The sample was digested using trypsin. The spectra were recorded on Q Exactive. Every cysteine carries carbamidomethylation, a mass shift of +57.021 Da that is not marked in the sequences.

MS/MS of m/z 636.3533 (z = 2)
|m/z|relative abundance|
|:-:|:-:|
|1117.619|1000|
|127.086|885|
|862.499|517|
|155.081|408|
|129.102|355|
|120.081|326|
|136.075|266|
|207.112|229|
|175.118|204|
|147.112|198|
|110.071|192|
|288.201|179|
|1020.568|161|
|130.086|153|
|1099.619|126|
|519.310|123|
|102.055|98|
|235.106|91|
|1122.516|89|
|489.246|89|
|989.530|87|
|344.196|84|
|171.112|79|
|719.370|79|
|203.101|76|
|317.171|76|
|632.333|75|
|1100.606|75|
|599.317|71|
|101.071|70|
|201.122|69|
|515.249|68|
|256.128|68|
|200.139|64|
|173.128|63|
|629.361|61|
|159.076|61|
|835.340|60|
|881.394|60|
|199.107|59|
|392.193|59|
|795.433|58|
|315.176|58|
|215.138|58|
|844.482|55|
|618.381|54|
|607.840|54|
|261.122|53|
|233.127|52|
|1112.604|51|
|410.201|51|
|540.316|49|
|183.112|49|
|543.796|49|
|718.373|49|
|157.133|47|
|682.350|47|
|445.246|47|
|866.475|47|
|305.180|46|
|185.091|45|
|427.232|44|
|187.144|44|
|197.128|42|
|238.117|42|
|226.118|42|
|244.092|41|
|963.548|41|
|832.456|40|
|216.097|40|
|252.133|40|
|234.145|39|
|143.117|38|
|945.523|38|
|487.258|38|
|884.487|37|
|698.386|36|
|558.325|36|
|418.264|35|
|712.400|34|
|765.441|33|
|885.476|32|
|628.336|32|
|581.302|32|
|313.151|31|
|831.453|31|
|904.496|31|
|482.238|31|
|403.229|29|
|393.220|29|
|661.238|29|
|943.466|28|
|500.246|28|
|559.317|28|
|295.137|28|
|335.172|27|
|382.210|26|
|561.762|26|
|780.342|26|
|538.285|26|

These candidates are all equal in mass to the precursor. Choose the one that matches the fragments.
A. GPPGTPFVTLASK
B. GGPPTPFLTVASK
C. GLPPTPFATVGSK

It's A: GPPGTPFVTLASK. Count of matched b and y ions: 16 for A, 9 for B and 4 for C.

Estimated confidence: very strong
Peak labels: y11 (1117.619), a2 (127.086), y8 (862.499), b2 (155.081), y1-18 (129.102), immonium F (120.081), y1 (147.112), y10 (1020.568), y1-17 (130.086), y11-18 (1099.619), y5 (519.310), b6-18 (489.246), int PFV (344.196), int TP-28 (171.112), int PGTPFV (599.317), int VT (201.122), int PGT (256.128), int VT-28 (173.128), int PFVTLA (629.361), int GT (159.076), int TP (199.107), b5-18 (392.193), int TL (215.138), y8-18 (844.482), y6 (618.381), y12^2+ (607.840), b5 (410.201), int VT-18 (183.112), y3 (305.180), int TL-28 (187.144), int TL-18 (197.128), int PGT-18 (238.117), y9 (963.548), b3 (252.133), y2 (234.145), int PFVTL (558.325), y4 (418.264), y7 (765.441), int PGTPF (500.246), y11^2+ (559.317), a5 (382.210)